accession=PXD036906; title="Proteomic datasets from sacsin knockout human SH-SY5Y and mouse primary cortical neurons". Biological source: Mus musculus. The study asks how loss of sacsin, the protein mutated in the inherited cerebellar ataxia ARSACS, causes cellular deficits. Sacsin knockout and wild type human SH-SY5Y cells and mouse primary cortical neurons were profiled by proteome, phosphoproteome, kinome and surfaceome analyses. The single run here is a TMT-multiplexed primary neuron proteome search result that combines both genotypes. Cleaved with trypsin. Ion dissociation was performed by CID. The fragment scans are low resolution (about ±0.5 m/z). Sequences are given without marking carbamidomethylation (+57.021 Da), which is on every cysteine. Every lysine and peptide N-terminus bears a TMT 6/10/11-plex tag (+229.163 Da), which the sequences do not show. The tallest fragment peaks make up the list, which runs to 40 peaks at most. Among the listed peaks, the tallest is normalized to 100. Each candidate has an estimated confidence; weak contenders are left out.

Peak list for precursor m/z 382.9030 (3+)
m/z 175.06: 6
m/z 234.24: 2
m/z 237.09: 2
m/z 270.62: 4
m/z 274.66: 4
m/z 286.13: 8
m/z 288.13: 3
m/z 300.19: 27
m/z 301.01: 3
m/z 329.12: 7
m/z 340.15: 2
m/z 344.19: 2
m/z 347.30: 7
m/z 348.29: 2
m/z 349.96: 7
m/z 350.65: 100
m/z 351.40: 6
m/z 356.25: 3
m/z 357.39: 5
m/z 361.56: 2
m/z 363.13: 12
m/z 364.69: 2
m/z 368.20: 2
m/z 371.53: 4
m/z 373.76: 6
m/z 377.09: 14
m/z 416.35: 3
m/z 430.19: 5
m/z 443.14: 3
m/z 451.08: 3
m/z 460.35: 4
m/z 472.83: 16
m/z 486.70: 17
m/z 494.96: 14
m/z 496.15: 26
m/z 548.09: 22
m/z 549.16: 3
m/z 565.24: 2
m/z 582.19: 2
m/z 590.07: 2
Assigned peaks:
175.06 → y1
274.66 → y4++
288.13 → y2
300.19 → b3++
329.12 → b1
377.09 → p-H2O+++
443.14 → b2
451.08 → y3
486.70 → b6++
548.09 → y4
549.16 → y4 13C
Assignment: VNRPYLR [almost certain]
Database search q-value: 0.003; Taxon: Mus musculus; Measured neutral mass: 1145.687 Da; Order not shown by the fragments: none